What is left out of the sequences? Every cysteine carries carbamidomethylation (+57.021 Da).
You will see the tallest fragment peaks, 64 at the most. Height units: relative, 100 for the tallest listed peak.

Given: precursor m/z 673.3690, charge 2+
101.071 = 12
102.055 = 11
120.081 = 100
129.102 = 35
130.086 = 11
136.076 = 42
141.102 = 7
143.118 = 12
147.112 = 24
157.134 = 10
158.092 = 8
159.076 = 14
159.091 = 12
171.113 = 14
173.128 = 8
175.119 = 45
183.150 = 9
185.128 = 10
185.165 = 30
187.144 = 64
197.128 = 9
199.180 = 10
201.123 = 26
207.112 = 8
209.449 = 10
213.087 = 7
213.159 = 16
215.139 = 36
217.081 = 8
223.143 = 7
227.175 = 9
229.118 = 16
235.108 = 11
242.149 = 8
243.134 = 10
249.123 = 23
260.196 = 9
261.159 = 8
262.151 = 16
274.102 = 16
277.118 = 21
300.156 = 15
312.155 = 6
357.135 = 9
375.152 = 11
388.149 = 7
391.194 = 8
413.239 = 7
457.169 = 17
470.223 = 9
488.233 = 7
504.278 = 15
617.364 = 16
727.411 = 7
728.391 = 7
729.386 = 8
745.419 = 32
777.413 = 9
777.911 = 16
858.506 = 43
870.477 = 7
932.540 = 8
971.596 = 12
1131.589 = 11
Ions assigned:
m/z 175.119: y1
m/z 262.151: y2
m/z 391.194: y3
m/z 504.278: y4
m/z 617.364: y5
m/z 745.419: y6
m/z 858.506: y7
m/z 971.596: y8
m/z 159.076: b2
m/z 274.102: b3
m/z 375.152: b4
m/z 488.233: b5
m/z 729.386: b7
m/z 158.092: y1-NH3
m/z 727.411: y6-H2O
m/z 728.391: y6-NH3
m/z 357.135: b4-H2O
m/z 470.223: b5-H2O
m/z 101.071: imm. Q
m/z 102.055: imm. E
Match: TGDTLLQILESR (confident, 99%)
Mods: none; Precursor mass error: -1.1 ppm; Cleavages seen: 10 of 11; Order taken from the database: T1-G2

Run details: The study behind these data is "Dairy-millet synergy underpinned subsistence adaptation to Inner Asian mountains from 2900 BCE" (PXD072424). The proteins had been digested by trypsin. The instrument used was Q Exactive HF.